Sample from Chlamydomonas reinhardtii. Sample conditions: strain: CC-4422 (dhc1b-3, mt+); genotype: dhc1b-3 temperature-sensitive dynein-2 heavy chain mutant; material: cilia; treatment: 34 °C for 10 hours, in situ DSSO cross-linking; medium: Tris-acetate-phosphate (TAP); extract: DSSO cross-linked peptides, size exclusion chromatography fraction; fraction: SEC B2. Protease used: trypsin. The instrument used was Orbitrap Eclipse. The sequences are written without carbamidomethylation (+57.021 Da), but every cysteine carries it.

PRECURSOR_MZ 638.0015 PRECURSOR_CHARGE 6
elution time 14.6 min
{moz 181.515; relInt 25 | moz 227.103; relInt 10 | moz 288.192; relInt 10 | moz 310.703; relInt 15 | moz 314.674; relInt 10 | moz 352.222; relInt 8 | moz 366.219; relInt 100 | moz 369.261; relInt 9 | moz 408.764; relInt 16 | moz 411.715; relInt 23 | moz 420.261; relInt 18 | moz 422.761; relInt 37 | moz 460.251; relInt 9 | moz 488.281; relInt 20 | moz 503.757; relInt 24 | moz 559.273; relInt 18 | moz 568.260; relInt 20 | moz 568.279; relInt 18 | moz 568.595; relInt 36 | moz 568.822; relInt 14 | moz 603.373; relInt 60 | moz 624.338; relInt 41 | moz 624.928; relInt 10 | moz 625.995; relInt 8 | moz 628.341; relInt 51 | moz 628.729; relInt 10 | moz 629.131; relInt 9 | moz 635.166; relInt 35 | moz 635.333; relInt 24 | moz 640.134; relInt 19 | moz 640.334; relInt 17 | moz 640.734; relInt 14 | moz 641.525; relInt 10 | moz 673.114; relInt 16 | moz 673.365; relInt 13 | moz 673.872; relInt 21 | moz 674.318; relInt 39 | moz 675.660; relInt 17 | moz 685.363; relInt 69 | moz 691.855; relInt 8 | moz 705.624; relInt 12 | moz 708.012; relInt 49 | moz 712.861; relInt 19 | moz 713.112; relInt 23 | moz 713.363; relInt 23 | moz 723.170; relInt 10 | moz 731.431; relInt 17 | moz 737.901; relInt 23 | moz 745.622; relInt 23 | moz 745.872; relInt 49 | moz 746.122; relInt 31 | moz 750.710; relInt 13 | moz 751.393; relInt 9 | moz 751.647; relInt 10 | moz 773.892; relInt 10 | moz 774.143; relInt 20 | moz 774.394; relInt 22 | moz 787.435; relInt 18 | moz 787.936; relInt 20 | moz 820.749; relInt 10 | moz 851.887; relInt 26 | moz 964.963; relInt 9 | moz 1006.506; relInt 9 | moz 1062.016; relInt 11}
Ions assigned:
366.219,b6 2+
685.363,y7
603.373,b5
628.341,y6
708.012,y20 3+
624.338,b11 2+
674.318,y13 2+
422.761,b7 2+
568.595,y16 3+ isotope
635.166,precursor-NH3 6+
851.887,y16 2+
503.757,y10 2+
635.333,precursor-NH3 6+ isotope
737.901,b13 2+
411.715,y8 2+
673.872,b12 2+
787.936,b14 2+ isotope
568.260,y16 3+
488.281,b8 2+
787.435,b14 2+
568.279,y11 2+
420.261,int(KPPP)
559.273,y11-H2O 2+
731.431,b6
675.660,y19 3+
750.710,y21 3+
314.674,y6 2+
227.103,int(PE)
460.251,y4
1006.506,y10
369.261,b3
Interpretation: LVRPHQIMSGQVQVKPPPKPEEPDEPSHGPASPTR (confidence 0.99)
Mods: none
Elemental formula: C167H268N50O51S
Precursor neutral mass: 3821.965 Da
Order not fixed by the main ion series: L1-R3, P4-H5, S9-Q11, P17-K19, P20-E22, P23-D24, P26-S27, P30-A31, S32-R35